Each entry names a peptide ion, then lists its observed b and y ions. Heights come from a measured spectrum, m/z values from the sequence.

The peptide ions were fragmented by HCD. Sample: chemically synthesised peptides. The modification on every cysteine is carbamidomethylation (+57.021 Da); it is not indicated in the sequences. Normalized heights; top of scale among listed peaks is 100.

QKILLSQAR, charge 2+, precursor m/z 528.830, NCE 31
175.119 7 y1
246.156 3 y2
257.161 4 b2
370.245 14 b3
374.215 5 y3
461.247 52 y4
464.801 6 y8^2
483.329 2 b4
574.331 60 y5
687.415 92 y6
800.499 100 y7
928.594 2 y8

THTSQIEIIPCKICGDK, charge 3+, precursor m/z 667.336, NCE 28
147.113 2 y1
239.114 28 b2
319.161 1 y3
334.672 2 b6^2
340.162 5 b3
399.193 14 b7^2
440.704 1 y7^2
455.735 7 b8^2
479.192 5 y4
489.231 56 y8^2
545.773 8 y9^2
555.252 8 b5
592.276 4 y5
602.315 1 y10^2
668.336 9 b6
720.371 3 y6
723.378 2 y12^2
797.379 38 b7
830.923 7 y14^2
880.402 6 y7
881.447 31 y15^2
910.463 37 b8
927.448 2 b16^2
977.454 100 y8
1023.547 10 b9
1090.538 9 y9
1203.622 3 y10
1332.665 1 y11
1445.749 1 y12

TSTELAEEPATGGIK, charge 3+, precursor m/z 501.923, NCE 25
189.087 13 b2
322.192 87 y7^2
419.177 11 b4
532.261 31 b5
546.325 13 y6
603.298 22 b6
643.377 100 y7
732.341 33 b7
772.420 7 y8
972.500 8 y10

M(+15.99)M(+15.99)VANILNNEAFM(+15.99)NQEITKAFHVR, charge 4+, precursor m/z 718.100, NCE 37
175.119 32 y1
274.187 15 y2
295.078 30 b2
394.146 28 b3
411.246 33 y3
465.184 27 b4
558.315 34 y4
579.227 60 b5
629.352 55 y5
671.865 15 y11^2
692.311 100 b6
745.383 12 y12^2
757.447 21 y6
805.395 11 b7
818.917 18 y13^2
854.435 15 y14^2
858.494 68 y7
919.438 4 b8
971.578 32 y8
1100.621 30 y9
1228.680 11 y10
1342.723 16 y11

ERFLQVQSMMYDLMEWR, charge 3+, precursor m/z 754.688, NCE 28
175.119 24 y1
361.198 27 y2
451.248 8 b7^2
490.241 36 y3
494.764 30 b8^2
546.303 6 b4
621.281 62 y4
625.805 6 b10^2
674.362 57 b5
734.365 42 y5
773.430 38 b6
849.392 62 y6
901.489 30 b7
988.521 38 b8
1012.456 100 y7
1119.562 33 b9
1143.496 60 y8
1250.602 25 b10
1274.537 8 y9
1361.569 26 y10

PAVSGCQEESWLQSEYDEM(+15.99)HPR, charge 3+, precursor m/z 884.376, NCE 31
169.097 90 b2
175.119 12 y1
268.166 35 b3
272.172 88 y2
409.231 25 y3
572.250 14 b6
590.240 22 y9^2
685.309 26 y5
700.308 14 b7
800.336 29 y6
829.351 12 b8
958.393 41 b9
963.399 58 y7
1045.426 73 b10
1092.442 34 y8
1179.474 100 y9
1231.505 35 b11
1307.532 42 y10
1344.589 10 b12
1420.616 27 y11

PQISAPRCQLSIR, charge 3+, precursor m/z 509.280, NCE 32
175.119 13 y1
226.119 26 b2
339.203 3 b3
375.235 2 y3
515.285 8 y8^2
550.803 7 y9^2
594.319 46 y10^2
594.325 46 b6
650.861 100 y11^2
714.891 65 y12^2

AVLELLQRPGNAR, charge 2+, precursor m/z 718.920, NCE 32
171.113 52 b2
175.119 80 y1
246.156 12 y2
284.197 33 b3
413.239 57 b4
456.262 7 y8^2
512.804 88 y9^2
514.273 100 y5
526.324 30 b5
577.325 9 y10^2
633.867 9 y11^2
639.408 8 b6
670.374 6 y6
798.433 7 y7
923.567 35 b8
1024.601 7 y9
1153.644 9 y10
1262.722 16 b12

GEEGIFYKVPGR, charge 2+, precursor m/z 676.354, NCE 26
175.119 4 y1
187.071 27 b2
316.114 4 b3
329.193 88 y3
373.135 16 b4
428.262 39 y4
433.748 18 y7^2
486.219 16 b5
518.801 38 y9^2
556.357 34 y5
583.322 52 y10^2
633.288 4 b6
719.420 57 y6
796.351 7 b7
866.488 100 y7
924.446 4 b8
1023.515 32 b9
1036.594 12 y9

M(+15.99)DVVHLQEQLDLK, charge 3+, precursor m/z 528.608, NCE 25
147.113 16 y1
244.658 1 y4^2
260.197 100 y2
263.070 24 b2
299.636 5 b5^2
356.178 2 b6^2
362.138 17 b3
375.224 9 y3
420.208 7 b7^2
437.237 4 y7^2
461.206 2 b4
484.729 5 b8^2
488.308 19 y4
493.779 11 y8^2
548.758 15 b9^2
562.309 31 y9^2
598.265 10 b5
605.300 3 b10^2
611.843 78 y10^2
616.366 16 y5
661.377 47 y11^2
662.814 22 b11^2
711.349 6 b6
718.891 58 y12^2
745.409 26 y6
839.408 7 b7
873.468 16 y7
968.451 7 b8
986.552 9 y8
1096.509 2 b9
1123.611 1 y9

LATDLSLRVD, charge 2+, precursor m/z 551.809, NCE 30
134.045 3 y1
185.128 63 b2
233.113 5 y2
286.176 11 b3
351.711 3 y6^2
389.214 14 y3
401.203 14 b4
435.756 3 b8^2
459.748 9 y8^2
495.267 1 y9^2
502.298 22 y4
514.287 3 b5
589.330 83 y5
601.319 1 b6
702.414 56 y6
817.441 48 y7
870.504 4 b8
918.489 100 y8
989.526 30 y9